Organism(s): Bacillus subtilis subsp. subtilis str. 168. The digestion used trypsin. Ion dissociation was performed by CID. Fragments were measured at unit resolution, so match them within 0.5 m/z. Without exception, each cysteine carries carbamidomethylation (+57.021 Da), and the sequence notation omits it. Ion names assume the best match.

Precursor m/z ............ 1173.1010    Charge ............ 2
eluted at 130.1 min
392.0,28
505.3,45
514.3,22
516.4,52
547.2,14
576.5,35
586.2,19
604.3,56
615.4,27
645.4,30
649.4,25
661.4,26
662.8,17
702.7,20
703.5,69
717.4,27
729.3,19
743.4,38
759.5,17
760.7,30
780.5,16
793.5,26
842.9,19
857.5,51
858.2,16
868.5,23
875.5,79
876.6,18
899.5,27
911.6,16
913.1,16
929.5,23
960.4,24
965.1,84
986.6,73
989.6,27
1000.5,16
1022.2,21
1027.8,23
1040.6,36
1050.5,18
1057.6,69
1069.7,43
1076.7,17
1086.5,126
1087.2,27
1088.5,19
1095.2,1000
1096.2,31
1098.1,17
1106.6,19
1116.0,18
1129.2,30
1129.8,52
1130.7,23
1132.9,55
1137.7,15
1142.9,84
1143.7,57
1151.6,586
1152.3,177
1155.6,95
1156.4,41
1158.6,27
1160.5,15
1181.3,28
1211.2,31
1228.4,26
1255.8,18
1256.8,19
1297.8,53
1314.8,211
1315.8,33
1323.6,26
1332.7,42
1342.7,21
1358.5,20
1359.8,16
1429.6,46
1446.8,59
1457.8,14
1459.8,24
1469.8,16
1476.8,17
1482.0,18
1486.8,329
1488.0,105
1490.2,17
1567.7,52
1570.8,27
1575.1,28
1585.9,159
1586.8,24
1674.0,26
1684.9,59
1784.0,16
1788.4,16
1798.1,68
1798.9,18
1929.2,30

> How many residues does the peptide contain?
21 residues long.

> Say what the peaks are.
516.4 y4+, 615.4 y5+ +V, 857.5 y8+ +NGA, 986.6 y9+ +E, 1057.6 y10+ +A, 1314.8 y12+ +QE, 1486.8 y14+ +GD, 1585.9 y15+ +V, 793.5 y15++, 1684.9 y16+ +V, 1798.1 y17+ +L, 965.1 y18++ +M, 1095.2 y20++ +PY, 661.4 b5+, 1040.6 y10-NH3+, 1297.8 y12-NH3+, 1342.7 b12-NH3+, 1086.5 y20-H2O++ or y20-NH3++, 1315.8 y12+ 13C, 1488.0 y14+ 13C, 1586.8 y15+ 13C

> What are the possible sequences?
* (+43.01)-IPYMLVVGDQEAENGAVNVRK - good

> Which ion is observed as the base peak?
The peak at m/z 1095.2 is the ion y20++, which here means the last 20 residues (PYMLVVGDQEAENGAVNVRK), charge 2+.

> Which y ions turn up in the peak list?
y4, y5, y8, y9, y10, y12, y14, y15, y16, y17, y18 and y20.

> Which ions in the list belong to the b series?
b5.

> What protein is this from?
Threonine--tRNA ligase 1 (thrS, P18255), residues 599 to 619.